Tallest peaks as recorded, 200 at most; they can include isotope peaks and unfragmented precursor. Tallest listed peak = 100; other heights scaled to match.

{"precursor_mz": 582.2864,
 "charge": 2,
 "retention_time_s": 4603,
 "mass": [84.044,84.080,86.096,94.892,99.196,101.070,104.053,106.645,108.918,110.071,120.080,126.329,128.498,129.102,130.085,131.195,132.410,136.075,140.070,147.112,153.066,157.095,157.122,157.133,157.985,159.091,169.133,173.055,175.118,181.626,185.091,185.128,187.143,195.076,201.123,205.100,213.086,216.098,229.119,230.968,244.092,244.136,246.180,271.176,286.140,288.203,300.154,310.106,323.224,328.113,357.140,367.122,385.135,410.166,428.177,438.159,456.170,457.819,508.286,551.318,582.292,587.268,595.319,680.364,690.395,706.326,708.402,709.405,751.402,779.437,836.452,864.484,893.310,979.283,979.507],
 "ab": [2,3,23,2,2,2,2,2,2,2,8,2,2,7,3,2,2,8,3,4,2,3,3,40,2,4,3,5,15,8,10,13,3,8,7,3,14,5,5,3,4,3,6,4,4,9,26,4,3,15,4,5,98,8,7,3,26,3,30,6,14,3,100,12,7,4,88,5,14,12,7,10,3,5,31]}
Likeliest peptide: [Gln->pyro-Glu]-QTDGALSGYIR
Certainty: 0.99
Other contenders: -
Mods: cyclisation to pyroglutamate on the N-terminus
Precursor mass error: -3.1 ppm
Share of listed intensity explained: 70%
Bonds covered: 8 of 10
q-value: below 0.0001
Precursor neutral mass: 1162.558 Da
Residues the ladder does not order: Q1-T2, G8-Y9
Ion assignments: 84.04: a1, 86.10: imm(L/I), 101.07: imm(Q), 136.08: imm(Y), 157.13: internal AL-CO, 173.06: internal DG, 175.12: y1, 185.09: a2, 185.13: internal AL, 195.08: b2-H2O, 201.12: internal LS, 213.09: b2, 244.09: internal DGA, 271.18: y2-NH3, 288.20: y2, 310.11: b3-H2O, 328.11: b3, 357.14: a4, 367.12: b4-H2O, 385.14: b4, 428.18: a5, 438.16: b5-H2O, 456.17: b5, 508.29: y4, 595.32: y5, 690.40: y6-H2O, 708.40: y6, 709.41: y6 isotope, 779.44: y7, 836.45: y8

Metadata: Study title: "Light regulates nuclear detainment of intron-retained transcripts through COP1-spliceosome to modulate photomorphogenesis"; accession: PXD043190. Taxon: Arabidopsis thaliana. Experimental condition: genotype: DCS2 overexpression (YFP tag); treatment: immunoprecipitation bait DCS2 (YFP tag). enzyme=trypsin. Measured on Orbitrap Fusion (HCD).